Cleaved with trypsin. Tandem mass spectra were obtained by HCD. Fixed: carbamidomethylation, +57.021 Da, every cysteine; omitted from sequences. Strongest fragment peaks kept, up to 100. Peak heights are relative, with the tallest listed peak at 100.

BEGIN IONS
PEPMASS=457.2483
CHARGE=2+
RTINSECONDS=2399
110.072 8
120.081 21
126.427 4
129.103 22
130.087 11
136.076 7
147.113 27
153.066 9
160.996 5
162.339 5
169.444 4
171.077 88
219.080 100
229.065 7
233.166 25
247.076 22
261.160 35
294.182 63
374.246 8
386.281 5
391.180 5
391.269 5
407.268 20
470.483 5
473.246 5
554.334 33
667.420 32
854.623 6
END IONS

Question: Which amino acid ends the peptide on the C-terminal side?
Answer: K = lysine.

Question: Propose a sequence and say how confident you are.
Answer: DMLFIFK (confidence 99%)

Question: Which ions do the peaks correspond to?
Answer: 120.081 imm F; 129.103 y1-H2O; 130.087 y1-NH3; 147.113 y1; 219.080 a2; 229.065 b2-H2O; 233.166 internal LF-CO; 247.076 b2; 261.160 internal LF; 294.182 y2; 374.246 internal LFI; 407.268 y3; 554.334 y4; 667.420 y5

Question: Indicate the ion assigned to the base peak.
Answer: Ion a2 is the peak at m/z 219.080: the first 2 residues (DM), charge 1+, minus CO.